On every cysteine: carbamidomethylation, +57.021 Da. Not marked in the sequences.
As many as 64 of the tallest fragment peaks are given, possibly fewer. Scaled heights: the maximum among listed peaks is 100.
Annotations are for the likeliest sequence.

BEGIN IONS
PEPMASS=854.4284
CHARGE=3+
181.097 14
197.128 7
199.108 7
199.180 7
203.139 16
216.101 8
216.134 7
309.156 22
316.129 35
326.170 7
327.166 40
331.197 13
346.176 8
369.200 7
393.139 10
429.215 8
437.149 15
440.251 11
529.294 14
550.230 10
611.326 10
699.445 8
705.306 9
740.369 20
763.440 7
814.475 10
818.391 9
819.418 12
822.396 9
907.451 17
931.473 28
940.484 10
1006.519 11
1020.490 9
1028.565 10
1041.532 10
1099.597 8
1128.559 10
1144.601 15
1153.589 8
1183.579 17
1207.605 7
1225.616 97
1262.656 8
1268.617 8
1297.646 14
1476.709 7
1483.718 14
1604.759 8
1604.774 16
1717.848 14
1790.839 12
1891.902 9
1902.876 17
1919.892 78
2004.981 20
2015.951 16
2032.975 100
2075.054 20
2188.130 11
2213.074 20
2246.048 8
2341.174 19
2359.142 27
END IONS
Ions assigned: 203.139 [y2 +IA]; 331.197 [y3 +Q]; 529.294 [y5 +PT]; 316.129 [b2 +WE]; 429.215 [b3 +I]; 822.396 [b13^2]; 1790.839 [b14 +F]; 1919.892 [b15 +E]; 2032.975 [b16 +I]; 2359.142 [b19 +PTQ]; 1902.876 [b15-NH3]; 2015.951 [b16-NH3]; 2213.074 [b18-H2O]; 1891.902 [a15]; 2004.981 [a16]; 309.156 [internal PTQ-H2O]; 327.166 [internal PTQ]; 437.149 [internal CFE]; 440.251 [internal IPTQ]; 550.230 [internal LCFE]
Possible identities:
#1 WEIQDNKNKDVLCFEIPTQIA | fairly high
Molecular formula: C114H177N29O36S; Precursor error: +0.1 ppm; Share of listed intensity explained: 46%; Bonds covered: 8 of 20; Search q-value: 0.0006; Measured neutral mass: 2560.263 Da; Order not fixed by the main ion series: W1-E2, Q4-C13, P17-T18, I20-A21

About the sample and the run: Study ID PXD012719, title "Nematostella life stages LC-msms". Sample origin: Nematostella vectensis. Proteolytic enzyme: trypsin. Instrument of acquisition: Q Exactive. The peak lists were processed by MaxQuant, which moves fragments of known charge to their 1+ m/z.